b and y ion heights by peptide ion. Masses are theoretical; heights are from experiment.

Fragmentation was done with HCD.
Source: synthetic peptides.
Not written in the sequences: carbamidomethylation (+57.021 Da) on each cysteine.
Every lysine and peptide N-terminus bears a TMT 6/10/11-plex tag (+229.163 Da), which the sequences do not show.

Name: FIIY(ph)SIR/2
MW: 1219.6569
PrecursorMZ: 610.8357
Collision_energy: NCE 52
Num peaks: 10
175.119 79 y1
288.203 10 y2
375.235 9 y3
377.239 100 b1
490.323 75 b2
603.407 27 b3
618.265 3 y4
731.349 2 y5
844.433 1 y6
846.436 3 b4

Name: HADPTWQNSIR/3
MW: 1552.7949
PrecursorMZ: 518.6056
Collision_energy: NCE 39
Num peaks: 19
175.119 22 y1
184.118 7 b1 2+
219.637 4 b2 2+
277.150 48 b3 2+
288.203 4 y2
325.677 5 b4 2+
367.229 25 b1
375.235 8 y3
376.200 2 b5 2+
438.266 15 b2
489.278 28 y4
501.262 2 y8 2+
553.293 100 b3
617.337 42 y5
650.346 3 b4
751.394 11 b5
803.416 33 y6
904.464 9 y7
1001.516 7 y8

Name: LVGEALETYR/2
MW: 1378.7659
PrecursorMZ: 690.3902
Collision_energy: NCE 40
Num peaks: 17
175.119 100 y1
338.182 19 y2
343.254 96 b1
439.230 38 y3
442.323 26 b2
499.344 10 b3
568.273 4 y4
628.387 36 b4
681.357 6 y5
699.424 51 b5
752.394 18 y6
812.508 19 b6
881.436 2 y7
938.458 18 y8
941.551 14 b7
1037.526 18 y9
1042.598 3 b8

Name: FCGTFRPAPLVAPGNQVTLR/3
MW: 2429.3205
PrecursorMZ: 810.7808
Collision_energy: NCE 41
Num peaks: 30
175.119 100 y1
288.203 15 y2
377.239 24 b1
389.251 12 y3
442.751 3 y8 2+
488.319 8 y4
499.758 11 b6 2+
537.269 17 b2
583.803 10 b8 2+
594.291 18 b3
632.329 8 b9 2+
688.871 27 b10 2+
695.338 43 b4
730.421 8 y6
738.405 33 b11 2+
773.924 29 b12 2+
787.442 15 y7
842.407 15 b5
850.961 5 b14 2+
884.495 53 y8
907.982 11 b15 2+
947.536 5 y18 2+
955.532 33 y9
972.012 5 b16 2+
1027.552 3 y19 2+
1054.600 19 y10
1128.612 5 b19 2+
1264.737 24 y12
1335.774 3 y13
1432.827 25 y14

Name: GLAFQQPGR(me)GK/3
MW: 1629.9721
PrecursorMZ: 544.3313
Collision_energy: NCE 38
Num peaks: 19
287.192 29 b1
302.211 6 y3 2+
376.276 14 y1
379.248 21 y5 2+
400.276 31 b2
433.297 92 y2
443.277 5 y6 2+
471.313 100 b3
507.306 4 y7 2+
580.841 17 y8 2+
599.848 8 b9 2+
616.359 36 y9 2+
618.381 89 b4
672.901 21 y10 2+
746.440 63 b5
757.488 18 y5
874.498 41 b6
885.547 8 y6
1013.605 7 y7